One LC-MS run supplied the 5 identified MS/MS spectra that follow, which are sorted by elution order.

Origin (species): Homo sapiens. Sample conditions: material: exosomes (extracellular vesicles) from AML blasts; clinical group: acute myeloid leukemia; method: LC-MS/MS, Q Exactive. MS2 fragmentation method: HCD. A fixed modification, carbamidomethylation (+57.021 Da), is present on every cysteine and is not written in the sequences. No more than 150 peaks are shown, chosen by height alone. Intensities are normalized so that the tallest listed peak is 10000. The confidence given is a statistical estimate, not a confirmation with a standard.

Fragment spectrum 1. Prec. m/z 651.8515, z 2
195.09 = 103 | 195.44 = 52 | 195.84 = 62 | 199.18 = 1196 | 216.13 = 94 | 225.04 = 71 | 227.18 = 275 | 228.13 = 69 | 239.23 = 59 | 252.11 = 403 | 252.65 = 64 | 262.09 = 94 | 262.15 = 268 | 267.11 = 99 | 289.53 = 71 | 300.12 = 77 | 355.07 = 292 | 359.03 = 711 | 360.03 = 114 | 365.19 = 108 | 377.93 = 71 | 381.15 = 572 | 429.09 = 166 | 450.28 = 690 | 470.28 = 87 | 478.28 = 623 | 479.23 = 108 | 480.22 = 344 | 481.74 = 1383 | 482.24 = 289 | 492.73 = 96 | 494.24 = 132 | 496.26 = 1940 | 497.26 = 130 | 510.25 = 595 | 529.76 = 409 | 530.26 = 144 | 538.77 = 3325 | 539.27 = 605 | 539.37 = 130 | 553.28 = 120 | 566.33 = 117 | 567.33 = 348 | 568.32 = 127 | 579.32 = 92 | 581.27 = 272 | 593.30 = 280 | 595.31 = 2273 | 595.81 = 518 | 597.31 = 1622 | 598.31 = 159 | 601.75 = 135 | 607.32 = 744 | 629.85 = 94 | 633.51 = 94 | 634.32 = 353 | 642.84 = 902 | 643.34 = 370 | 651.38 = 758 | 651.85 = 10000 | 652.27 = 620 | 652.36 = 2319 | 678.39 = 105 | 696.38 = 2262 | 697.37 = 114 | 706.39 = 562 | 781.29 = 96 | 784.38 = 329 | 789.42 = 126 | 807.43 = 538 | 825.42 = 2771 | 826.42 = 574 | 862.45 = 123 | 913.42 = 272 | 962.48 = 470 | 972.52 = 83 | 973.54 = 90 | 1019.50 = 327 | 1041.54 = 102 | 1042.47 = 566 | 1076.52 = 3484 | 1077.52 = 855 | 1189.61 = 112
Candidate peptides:
#1 IIGGHEVTPHSR, 99%
Chemical formula: C56H91N19O17
Mass error: +3.4 ppm
Matched intensity: 80%
Protein match: Serine protease 57 (PRSS57, Q6UWY2)
Neutral mass: 1301.688 Da
Fragment matches: internal GH 195.09; a(2) 199.18; b(2) 227.18; internal IGG 228.13; internal GGH 252.11; y(2) 262.15; internal HE 267.11; internal IGGH 365.19; internal GGHE 381.15; a(5) 450.28; b(5) 478.28; y(4)-NH3 479.23; y(8)++ 481.74; y(8)++ 13C 482.24; y(4) 496.26; y(4) 13C 497.26; y(9)++ 510.25; y(10)-H2O++ 529.76; y(10)-H2O++ 13C 530.26; y(10)++ 538.77; y(10)++ 13C 539.27; y(11)++ 595.31; y(11)++ 13C 595.81; y(5) 597.31; y(5) 13C 598.31; b(6) 607.32; prec-H2O++ 642.84; prec-NH3++ 643.34; prec++ 651.85; a(7) 678.39; y(6) 696.38; b(7) 706.39; b(8)-H2O 789.42; b(8) 807.43; y(7) 825.42; y(7) 13C 826.42; y(8) 962.48; y(9) 1019.50; y(10) 1076.52; y(10) 13C 1077.52; y(11) 1189.61

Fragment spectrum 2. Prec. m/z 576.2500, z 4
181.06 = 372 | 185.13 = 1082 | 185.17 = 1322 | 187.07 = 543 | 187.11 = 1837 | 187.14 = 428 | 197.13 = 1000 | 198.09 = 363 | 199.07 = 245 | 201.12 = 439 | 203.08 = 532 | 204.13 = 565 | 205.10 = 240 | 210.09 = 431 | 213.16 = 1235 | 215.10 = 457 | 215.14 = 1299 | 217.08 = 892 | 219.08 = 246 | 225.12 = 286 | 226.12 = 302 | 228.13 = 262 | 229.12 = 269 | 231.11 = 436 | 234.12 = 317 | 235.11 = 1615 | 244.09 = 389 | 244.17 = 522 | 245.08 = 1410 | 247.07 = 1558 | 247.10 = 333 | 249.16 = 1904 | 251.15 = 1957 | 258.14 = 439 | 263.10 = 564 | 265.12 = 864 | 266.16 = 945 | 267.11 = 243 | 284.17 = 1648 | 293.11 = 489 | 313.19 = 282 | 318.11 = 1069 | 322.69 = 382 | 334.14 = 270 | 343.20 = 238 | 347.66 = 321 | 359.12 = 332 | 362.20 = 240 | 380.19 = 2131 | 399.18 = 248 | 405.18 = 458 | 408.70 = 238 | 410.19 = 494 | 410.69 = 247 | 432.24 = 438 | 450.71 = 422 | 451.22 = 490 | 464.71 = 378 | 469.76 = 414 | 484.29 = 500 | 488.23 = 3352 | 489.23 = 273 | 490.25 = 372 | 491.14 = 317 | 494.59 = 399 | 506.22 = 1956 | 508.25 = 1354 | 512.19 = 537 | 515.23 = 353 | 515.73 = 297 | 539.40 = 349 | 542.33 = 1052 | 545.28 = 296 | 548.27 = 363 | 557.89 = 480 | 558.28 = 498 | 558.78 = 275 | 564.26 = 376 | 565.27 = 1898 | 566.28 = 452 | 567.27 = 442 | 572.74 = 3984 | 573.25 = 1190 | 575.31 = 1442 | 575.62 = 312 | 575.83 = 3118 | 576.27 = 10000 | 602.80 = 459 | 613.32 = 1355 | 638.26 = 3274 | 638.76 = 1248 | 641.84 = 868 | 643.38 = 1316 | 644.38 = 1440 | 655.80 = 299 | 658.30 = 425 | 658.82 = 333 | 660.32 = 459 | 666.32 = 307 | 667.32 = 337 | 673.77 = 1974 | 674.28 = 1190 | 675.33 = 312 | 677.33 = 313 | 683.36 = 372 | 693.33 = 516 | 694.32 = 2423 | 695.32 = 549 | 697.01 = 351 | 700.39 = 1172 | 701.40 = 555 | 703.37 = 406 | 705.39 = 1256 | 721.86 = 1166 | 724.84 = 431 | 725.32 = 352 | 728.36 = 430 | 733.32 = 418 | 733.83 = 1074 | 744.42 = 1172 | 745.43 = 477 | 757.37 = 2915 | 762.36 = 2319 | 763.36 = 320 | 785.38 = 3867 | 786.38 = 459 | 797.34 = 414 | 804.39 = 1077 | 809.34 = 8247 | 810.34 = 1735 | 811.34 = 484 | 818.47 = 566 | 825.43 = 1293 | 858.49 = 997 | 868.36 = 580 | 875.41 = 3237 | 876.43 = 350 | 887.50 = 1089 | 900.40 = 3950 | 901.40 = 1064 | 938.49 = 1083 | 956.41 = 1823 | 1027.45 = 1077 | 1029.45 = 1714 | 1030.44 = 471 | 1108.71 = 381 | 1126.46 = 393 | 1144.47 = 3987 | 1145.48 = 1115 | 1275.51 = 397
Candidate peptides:
#1 LHEAGGEDFAMDEDGDESIHK, 99%
Chemical formula: C95H140N26O39S
Mass error: +9.4 ppm
Matched intensity: 48%
Protein match: RNA-binding protein 8A (RBM8A, Q9Y5S9)
Neutral mass: 2300.971 Da
Fragment matches: internal GE 187.07; internal ES-H2O 199.07; internal SI 201.12; internal AM 203.08; internal ES 217.08; internal MD-CO 219.08; b(4)++ 226.12; internal DF-CO 235.11; internal GGE 244.09; internal ED 245.08; internal MD 247.07; b(2) 251.15; internal DF 263.10; y(2)-H2O 266.16; internal HE 267.11; y(2) 284.17; internal AMD 318.11; internal DFA 334.14; b(7)++ 347.66; internal GGED 359.12; b(3) 380.19; b(8)++ 405.18; y(8)++ 450.71; b(4) 451.22; y(4) 484.29; internal MDED 491.14; y(9)-H2O++ 506.22; b(5) 508.25; y(9)++ 515.23; y(9)++ 13C 515.73; b(6) 565.27; y(10)++ 572.74; y(10)++ 13C 573.25; y(5) 613.32; y(11)++ 638.26; y(11)++ 13C 638.76; a(7) 666.32; y(12)++ 673.77; b(7) 694.32; b(7) 13C 695.32; y(6) 728.36; y(7) 785.38; y(7) 13C 786.38; b(8) 809.34; b(8) 13C 810.34; b(8) 13C2 811.34; y(8) 900.40; y(8) 13C 901.40; b(9) 956.41; b(10) 1027.45; y(9) 1029.45; y(9) 13C 1030.44; y(10)-H2O 1126.46; y(10) 1144.47; y(10) 13C 1145.48; y(11) 1275.51

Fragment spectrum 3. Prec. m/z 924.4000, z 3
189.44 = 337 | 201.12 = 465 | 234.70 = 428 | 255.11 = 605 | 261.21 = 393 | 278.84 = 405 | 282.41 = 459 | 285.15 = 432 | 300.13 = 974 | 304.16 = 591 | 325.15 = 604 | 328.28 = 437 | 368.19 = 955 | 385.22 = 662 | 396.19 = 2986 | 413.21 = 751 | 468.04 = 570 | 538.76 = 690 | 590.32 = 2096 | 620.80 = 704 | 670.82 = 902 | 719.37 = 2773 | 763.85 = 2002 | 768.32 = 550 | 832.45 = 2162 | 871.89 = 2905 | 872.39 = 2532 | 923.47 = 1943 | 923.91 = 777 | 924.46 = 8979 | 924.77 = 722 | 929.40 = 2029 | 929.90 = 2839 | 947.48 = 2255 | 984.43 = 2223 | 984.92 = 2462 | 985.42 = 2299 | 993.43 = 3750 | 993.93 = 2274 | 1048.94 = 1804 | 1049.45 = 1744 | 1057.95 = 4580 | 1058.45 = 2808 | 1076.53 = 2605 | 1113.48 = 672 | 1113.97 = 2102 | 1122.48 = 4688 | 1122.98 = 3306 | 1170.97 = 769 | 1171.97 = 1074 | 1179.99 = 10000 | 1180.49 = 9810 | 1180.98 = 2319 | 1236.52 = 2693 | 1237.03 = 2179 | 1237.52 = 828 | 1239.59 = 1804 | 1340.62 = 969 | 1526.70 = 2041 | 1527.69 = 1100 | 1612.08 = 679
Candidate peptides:
#1 GAGNLDEEQDSEGETYEDIEASKER, 99%
Chemical formula: C111H171N31O52
Mass error: +3.3 ppm
Matched intensity: 83%
Protein match: FYN-binding protein 1 (FYB1, O15117)
Neutral mass: 2770.178 Da
Fragment matches: internal GNL 285.15; b(4) 300.13; y(2) 304.16; a(5) 385.22; b(5)-NH3 396.19; b(5) 413.21; y(9)++ 538.76; y(5) 590.32; y(11)++ 670.82; y(6) 719.37; y(13)++ 763.85; b(8)-H2O 768.32; y(7) 832.45; y(15)++ 871.89; y(15)++ 13C 872.39; y(16)++ 929.40; y(16)++ 13C 929.90; y(8) 947.48; y(17)-H2O++ 984.43; y(17)-H2O++ 13C 984.92; y(17)-H2O++ 13C2 985.42; y(17)++ 993.43; y(17)++ 13C 993.93; y(18)-H2O++ 1048.94; y(18)-H2O++ 13C 1049.45; y(18)++ 1057.95; y(18)++ 13C 1058.45; y(9) 1076.53; y(19)-H2O++ 1113.48; y(19)-NH3++ 1113.97; y(19)++ 1122.48; y(19)++ 13C 1122.98; y(20)-H2O++ 1170.97; y(20)++ 1179.99; y(20)++ 13C 1180.49; y(20)++ 13C2 1180.98; y(21)++ 1236.52; y(21)++ 13C 1237.03; y(10) 1239.59; y(11) 1340.62; y(13) 1526.70; y(13) 13C 1527.69

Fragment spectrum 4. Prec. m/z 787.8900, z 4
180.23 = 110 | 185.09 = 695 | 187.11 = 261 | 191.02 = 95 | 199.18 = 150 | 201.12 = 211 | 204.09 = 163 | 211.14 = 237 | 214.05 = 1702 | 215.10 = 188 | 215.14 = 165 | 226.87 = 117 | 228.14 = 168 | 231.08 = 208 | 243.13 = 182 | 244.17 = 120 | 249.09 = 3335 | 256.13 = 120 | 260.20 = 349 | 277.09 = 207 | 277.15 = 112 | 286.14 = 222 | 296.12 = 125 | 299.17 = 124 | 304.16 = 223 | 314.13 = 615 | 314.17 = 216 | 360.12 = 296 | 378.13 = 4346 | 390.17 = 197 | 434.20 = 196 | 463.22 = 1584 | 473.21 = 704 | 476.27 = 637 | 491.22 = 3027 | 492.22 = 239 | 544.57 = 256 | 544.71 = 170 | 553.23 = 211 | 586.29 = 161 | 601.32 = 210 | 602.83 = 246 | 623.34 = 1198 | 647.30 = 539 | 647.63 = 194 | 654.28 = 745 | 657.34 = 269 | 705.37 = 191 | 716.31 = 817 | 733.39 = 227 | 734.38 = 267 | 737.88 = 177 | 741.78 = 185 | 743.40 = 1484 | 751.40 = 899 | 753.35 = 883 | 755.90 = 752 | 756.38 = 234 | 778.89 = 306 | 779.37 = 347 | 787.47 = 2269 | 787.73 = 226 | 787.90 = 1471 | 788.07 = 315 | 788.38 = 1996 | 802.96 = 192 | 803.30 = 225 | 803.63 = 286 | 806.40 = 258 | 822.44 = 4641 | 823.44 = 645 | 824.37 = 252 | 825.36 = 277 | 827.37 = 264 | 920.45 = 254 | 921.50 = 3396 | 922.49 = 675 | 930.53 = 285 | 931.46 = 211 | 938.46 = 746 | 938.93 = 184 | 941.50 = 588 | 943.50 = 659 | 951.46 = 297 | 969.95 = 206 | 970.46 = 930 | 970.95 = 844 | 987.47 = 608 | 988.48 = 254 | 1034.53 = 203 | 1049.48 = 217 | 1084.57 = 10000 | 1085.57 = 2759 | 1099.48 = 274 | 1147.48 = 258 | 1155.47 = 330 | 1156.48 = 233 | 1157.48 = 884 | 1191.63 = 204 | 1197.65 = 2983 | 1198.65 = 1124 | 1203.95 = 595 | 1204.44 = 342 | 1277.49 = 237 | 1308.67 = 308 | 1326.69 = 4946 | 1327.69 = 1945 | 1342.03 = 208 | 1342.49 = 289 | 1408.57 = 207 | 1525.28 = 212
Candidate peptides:
#1 [Carbamyl]-EDYEEKLADQAVRTMEIYVAQFSEIK, 90%
Chemical formula: C138H214N34O48S
Mass error: +7.6 ppm
Matched intensity: 44%
Protein match: Bridging integrator 2 (BIN2, Q9UBW5)
Neutral mass: 3147.531 Da
Fragment matches: internal EI-CO 215.14; internal EI 243.13; y(2) 260.20; internal QAV 299.17; internal AQFS 434.20; y(4) 476.27; y(5) 623.34; y(6)-H2O 733.39; y(6)-NH3 734.38; y(6) 751.40; y(7) 822.44; y(7) 13C 823.44; y(8) 921.50; y(9) 1084.57; y(9) 13C 1085.57; y(10) 1197.65; y(10) 13C 1198.65; y(11)-H2O 1308.67; y(11) 1326.69; y(11) 13C 1327.69

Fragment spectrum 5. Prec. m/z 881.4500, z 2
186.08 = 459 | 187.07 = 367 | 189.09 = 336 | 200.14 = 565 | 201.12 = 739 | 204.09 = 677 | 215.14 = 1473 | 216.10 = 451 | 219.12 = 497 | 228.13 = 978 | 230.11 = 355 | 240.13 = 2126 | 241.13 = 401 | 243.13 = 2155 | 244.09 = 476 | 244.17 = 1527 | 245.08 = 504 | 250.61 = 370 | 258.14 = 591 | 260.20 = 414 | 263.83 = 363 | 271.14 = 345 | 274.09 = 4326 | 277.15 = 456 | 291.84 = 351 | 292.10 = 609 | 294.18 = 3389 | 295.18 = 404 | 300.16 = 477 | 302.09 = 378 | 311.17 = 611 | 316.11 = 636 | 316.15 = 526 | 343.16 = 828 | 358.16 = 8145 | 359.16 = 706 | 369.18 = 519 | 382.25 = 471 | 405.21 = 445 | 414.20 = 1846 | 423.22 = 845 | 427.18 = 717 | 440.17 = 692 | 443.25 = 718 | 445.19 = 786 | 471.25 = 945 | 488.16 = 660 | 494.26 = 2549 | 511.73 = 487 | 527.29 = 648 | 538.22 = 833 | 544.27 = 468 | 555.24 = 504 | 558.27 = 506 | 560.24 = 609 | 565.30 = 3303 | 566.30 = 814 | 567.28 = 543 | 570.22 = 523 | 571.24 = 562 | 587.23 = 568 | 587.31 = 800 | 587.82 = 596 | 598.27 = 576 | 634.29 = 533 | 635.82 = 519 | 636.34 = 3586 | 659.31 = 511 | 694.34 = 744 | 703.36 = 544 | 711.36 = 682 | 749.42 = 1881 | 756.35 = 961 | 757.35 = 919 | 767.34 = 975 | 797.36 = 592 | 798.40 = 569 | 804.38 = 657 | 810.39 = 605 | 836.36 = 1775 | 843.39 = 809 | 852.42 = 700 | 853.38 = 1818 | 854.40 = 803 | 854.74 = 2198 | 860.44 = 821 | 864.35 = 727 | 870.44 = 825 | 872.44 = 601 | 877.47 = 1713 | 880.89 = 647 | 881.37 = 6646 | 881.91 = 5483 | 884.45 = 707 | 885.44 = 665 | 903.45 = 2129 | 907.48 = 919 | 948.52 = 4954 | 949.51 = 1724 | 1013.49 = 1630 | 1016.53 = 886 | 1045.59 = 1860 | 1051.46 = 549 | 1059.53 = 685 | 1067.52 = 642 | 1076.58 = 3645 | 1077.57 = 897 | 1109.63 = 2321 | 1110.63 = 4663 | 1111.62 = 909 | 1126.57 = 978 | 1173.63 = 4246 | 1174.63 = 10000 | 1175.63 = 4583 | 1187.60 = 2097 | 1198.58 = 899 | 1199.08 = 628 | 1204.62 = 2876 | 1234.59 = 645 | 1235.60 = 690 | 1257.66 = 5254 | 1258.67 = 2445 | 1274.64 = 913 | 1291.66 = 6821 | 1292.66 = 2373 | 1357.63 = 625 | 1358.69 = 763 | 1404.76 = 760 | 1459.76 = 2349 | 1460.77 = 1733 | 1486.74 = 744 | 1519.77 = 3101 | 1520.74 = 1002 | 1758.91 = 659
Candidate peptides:
#1 IQ[Deamidated]DLSQQAQLAAAEKF, 99%
Chemical formula: C77H124N20O27
Mass error: -5.1 ppm
Matched intensity: 40%
Protein match: Nascent polypeptide-associated complex subunit alpha-2 (NACA2, Q9H009)
Neutral mass: 1760.885 Da
Fragment matches: internal LS 201.12; a(2) 215.14; internal SQ 216.10; internal EK-H2O 240.13; internal EK-H2O 13C 241.13; b(2) 243.13; internal Q[Deamidated]D 245.08; internal EK 258.14; y(2)-NH3 277.15; y(2) 294.18; internal DLS 316.15; internal AAAE 343.16; b(3) 358.16; b(3) 13C 359.16; y(3)-H2O 405.21; y(3) 423.22; a(4) 443.25; internal Q[Deamidated]DLS 445.19; b(4) 471.25; y(4) 494.26; b(5) 558.27; y(5) 565.30; y(5) 13C 566.30; y(6) 636.34; y(7) 749.42; b(7)-NH3 797.36; y(8)-NH3 860.44; prec-H2O++ 872.44; y(8) 877.47; b(8) 885.44; y(9) 948.52; b(9) 1013.49; y(10)-NH3 1059.53; y(10) 1076.58; y(10) 13C 1077.57; b(10) 1126.57; y(11)-NH3 1187.60; y(11) 1204.62; y(12)-NH3 1274.64; y(12) 1291.66; y(12) 13C 1292.66; y(13) 1404.76; y(14) 1519.77